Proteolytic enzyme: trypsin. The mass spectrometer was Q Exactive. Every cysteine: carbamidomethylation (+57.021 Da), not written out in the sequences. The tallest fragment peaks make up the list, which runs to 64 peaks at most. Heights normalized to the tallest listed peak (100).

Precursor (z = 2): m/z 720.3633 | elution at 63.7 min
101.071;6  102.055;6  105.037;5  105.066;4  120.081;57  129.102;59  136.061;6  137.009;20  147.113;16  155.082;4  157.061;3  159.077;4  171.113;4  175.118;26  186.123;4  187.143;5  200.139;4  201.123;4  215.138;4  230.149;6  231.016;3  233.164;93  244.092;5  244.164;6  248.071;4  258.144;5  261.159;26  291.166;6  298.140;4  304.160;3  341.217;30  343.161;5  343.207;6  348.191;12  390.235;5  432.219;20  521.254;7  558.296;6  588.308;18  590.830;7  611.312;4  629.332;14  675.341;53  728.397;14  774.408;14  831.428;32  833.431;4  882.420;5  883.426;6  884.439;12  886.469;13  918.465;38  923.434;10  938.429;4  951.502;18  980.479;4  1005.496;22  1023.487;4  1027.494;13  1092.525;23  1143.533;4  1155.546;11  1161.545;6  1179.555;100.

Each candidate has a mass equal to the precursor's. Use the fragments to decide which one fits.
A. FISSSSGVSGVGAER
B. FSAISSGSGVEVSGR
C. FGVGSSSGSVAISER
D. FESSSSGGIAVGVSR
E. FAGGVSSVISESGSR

A, which is FISSSSGVSGVGAER.

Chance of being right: 99%
Matched peaks: y1 = 175.118; y2 = 304.160; y4 = 432.219; y6 = 588.308; y7 = 675.341; y8 = 774.408; y9 = 831.428; y10 = 918.465; y11 = 1005.496; y12 = 1092.525; y13 = 1179.555; b2 = 261.159; b3 = 348.191; y13-H2O = 1161.545; a2 = 233.164; internal IS = 201.123; E immonium = 102.055; F immonium = 120.081